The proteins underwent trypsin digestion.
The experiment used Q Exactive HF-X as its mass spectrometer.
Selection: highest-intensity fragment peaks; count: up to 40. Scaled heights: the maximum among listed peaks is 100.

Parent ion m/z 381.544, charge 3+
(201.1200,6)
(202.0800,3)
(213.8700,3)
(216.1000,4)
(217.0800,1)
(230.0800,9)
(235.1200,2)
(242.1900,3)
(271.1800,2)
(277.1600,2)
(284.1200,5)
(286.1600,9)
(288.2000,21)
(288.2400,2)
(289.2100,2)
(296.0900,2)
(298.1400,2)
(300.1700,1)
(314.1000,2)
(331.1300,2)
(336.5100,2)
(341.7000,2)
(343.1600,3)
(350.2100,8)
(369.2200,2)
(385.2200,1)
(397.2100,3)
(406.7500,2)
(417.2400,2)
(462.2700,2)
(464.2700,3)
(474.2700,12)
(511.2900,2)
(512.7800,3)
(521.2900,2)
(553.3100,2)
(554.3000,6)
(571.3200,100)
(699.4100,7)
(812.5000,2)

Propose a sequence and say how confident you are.
#1 TNDLKPGELR (very strong, 99%)

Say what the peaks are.
571.3200 = y5, 288.2000 = y2, 474.2700 = y4, 286.1600 = y5++, 350.2100 = y6++, 699.4100 = y6, 554.3000 = b5-H2O, 216.1000 = b2, 512.7800 = y9-NH3++, 343.1600 = NDL internal, 464.2700 = y8++, 397.2100 = PGEL internal, 271.1800 = y2-NH3, 341.7000 = y6-NH3++, 406.7500 = y7++, 314.1000 = b3-NH3, 417.2400 = y3, 331.1300 = b3, 553.3100 = y5-H2O, 812.5000 = y7, 277.1600 = y5-H2O++, 521.2900 = y9++

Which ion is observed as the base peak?
m/z 571.3200, ion y5, the last 5 residues (PGELR), charge 1+.

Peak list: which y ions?
y2, y3, y4, y5, y6, y7, y8 and y9.

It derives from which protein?
Cytochrome c oxidase subunit 2 (Mt-co2, P00406), residues 125 to 134.

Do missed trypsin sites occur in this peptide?
No.